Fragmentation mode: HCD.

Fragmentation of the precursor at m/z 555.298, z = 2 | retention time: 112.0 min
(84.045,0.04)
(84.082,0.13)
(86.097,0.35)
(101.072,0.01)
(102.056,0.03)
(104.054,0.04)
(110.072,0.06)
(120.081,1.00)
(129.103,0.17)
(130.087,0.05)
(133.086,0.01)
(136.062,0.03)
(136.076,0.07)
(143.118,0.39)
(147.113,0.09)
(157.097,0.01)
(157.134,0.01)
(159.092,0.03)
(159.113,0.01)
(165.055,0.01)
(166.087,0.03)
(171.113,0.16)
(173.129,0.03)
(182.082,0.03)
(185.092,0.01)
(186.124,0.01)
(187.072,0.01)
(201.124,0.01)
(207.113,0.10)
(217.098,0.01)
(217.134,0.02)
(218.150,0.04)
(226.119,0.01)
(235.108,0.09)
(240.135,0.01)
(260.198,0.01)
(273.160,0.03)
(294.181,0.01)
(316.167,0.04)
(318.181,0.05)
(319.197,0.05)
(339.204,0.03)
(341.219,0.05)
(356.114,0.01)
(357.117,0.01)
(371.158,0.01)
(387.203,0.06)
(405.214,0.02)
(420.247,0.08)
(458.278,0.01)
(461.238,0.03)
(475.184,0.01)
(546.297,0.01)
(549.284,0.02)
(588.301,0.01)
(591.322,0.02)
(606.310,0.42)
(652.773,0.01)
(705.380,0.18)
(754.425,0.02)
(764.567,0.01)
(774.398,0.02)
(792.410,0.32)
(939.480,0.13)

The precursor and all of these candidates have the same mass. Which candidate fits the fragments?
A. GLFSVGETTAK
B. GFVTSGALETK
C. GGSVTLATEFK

(A)
In terms of matched b and y ions, the counts are 12 for A, 3 for B and 2 for C.

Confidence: confident
Labelled peaks: 84.045: imm(E-H2O), 84.082: imm(K-NH3), 86.097: imm(L/I), 102.056: imm(E), 120.081: imm(F), 129.103: y1-H2O, 130.087: y1-NH3, 143.118: a2, 147.113: y1, 157.097: int. VG, 171.113: b2, 187.072: int. GE, 201.124: y2-NH3, 207.113: int. FS-CO, 217.098: int. FS-H2O, 218.150: y2, 235.108: int. FS, 318.181: b3, 319.197: y3, 387.203: b4-H2O, 405.214: b4, 420.247: y4, 461.238: y9-H2O^2, 549.284: y5, 588.301: y6-H2O, 606.310: y6, 705.380: y7, 774.398: y8-H2O, 792.410: y8, 939.480: y9